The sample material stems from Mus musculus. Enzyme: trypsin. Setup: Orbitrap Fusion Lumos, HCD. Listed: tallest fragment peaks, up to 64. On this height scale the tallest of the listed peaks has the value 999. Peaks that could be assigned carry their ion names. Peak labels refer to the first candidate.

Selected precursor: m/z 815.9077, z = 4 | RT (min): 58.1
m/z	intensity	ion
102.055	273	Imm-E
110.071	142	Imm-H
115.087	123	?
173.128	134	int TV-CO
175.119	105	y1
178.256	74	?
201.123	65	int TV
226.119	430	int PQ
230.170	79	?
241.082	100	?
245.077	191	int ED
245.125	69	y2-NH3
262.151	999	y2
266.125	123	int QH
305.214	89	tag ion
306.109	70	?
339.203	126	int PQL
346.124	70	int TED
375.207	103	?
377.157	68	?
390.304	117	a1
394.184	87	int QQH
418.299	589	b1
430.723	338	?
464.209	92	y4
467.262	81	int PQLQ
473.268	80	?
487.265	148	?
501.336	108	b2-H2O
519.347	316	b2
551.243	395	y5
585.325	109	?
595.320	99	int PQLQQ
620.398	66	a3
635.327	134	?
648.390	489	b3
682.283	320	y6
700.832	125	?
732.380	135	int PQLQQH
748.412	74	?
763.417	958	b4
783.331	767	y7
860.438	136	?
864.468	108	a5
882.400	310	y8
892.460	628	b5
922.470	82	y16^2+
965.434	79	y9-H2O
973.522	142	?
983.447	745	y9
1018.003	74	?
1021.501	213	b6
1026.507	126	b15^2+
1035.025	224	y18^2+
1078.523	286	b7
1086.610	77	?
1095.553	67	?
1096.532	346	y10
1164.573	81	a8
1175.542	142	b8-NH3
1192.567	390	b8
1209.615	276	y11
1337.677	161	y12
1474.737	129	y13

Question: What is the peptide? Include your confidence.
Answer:
- [TMTpro]-LTEDEEGNPQLQQHQLITVTMSSDSR (prob. 99%)

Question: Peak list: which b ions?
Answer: b1, b2, b3, b4, b5, b6, b7, b8 and b15.

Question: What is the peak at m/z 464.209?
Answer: The peak at m/z 464.209 is y4: the last 4 residues (SDSR), charge 1+.

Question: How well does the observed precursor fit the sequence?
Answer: Taking 815.9061 as the calculated m/z, the error equals +2.0 ppm.